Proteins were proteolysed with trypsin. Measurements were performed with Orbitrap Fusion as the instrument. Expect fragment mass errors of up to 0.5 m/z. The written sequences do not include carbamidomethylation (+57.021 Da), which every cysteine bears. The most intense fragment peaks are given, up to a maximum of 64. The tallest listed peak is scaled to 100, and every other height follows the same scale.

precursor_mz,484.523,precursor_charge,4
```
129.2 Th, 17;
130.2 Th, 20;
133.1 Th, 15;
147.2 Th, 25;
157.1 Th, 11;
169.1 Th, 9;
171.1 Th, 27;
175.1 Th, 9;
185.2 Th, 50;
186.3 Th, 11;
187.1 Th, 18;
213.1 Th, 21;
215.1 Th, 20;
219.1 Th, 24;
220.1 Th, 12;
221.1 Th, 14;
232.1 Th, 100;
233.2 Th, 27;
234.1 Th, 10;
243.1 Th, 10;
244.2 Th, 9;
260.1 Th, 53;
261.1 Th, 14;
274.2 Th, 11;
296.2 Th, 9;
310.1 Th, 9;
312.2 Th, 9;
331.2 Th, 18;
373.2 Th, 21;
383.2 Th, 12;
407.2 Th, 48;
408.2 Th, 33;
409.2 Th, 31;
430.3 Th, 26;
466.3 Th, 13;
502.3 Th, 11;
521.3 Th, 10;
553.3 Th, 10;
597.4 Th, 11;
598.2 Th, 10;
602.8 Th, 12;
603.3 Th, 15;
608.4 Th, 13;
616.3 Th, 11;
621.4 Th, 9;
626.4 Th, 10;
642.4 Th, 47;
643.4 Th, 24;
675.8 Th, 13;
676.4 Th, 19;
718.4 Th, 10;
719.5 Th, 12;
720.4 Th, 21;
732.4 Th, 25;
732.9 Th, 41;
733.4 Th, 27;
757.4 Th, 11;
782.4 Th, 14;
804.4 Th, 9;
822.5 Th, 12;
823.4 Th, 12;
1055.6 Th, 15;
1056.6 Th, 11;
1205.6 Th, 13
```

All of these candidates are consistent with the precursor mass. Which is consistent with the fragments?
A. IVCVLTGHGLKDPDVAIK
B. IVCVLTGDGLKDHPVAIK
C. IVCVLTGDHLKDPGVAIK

A, sequence IVCVLTGHGLKDPDVAIK. Ion types: b and y; matched: 18 for A, 14 for B and 16 for C.

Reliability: confident, 99%
Fragment ions:
y1: 147.2
a2: 185.2
b2: 213.1
y2: 260.1
y3: 331.2
b3: 373.2
y4: 430.3
y6: 642.4
y6 isotope: 643.4
y13^2: 676.4
y14^2: 732.9
y7: 757.4
y15^2: 782.4
y10: 1055.6
y10 isotope: 1056.6